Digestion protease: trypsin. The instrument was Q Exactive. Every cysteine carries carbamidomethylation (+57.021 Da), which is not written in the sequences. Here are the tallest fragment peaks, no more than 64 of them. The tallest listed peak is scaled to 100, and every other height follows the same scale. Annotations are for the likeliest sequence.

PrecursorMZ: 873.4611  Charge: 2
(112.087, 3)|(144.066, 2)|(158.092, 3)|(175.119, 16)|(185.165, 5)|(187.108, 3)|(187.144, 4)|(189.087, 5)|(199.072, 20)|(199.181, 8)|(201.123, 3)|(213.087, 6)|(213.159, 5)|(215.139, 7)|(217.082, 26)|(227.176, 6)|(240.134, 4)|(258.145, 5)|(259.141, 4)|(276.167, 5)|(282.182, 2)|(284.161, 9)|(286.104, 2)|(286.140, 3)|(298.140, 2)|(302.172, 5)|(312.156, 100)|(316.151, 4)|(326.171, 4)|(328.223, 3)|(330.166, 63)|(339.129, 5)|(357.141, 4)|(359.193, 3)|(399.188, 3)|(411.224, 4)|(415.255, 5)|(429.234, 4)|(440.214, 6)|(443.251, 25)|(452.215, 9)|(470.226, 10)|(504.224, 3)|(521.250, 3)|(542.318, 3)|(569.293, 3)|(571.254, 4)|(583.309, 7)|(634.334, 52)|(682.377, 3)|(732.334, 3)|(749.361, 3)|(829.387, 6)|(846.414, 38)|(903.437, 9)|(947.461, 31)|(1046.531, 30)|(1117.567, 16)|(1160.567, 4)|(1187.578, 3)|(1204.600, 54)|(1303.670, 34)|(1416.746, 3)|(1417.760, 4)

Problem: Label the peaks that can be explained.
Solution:
175.12	y1 +R
276.17	y2 +T
521.25	y4 +NM
634.33	y5 +L
749.36	y6 +D
846.41	y7 +P
947.46	y8 +T
1046.53	y9 +V
1117.57	y10 +A
1204.60	y11 +S
1303.67	y12 +V
1416.75	y13 +I
217.08	b2 +DT
330.17	b3 +L
443.25	b4 +I
542.32	b5 +V
158.09	y1-NH3
259.14	y2-NH3
504.22	y4-NH3
732.33	y6-NH3
829.39	y7-NH3
1187.58	y11-NH3
199.07	b2-H2O
312.16	b3-H2O
682.38	b7-H2O
189.09	a2
302.17	a3
415.26	a4
185.17	internal IV-CO
187.11	internal VS
187.14	internal TL-CO
199.18	internal LI-CO
201.12	internal VT
213.09	internal PD
213.16	internal IV
215.14	internal TL
227.18	internal LI
240.13	internal VSA-H2O
258.15	internal VSA
326.17	internal PDL
328.22	internal TLI
359.19	internal SAVT
440.21	internal PDLN
571.25	internal PDLNM
112.09	imm(R-NH3)
1417.76	y13 13C

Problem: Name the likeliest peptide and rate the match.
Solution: DTLIVSAVTPDLNMTR, probability 99%

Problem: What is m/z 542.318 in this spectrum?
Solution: Ion: b5. m/z: 542.318. Corresponds to the first 5 residues (DTLIV), charge 1+.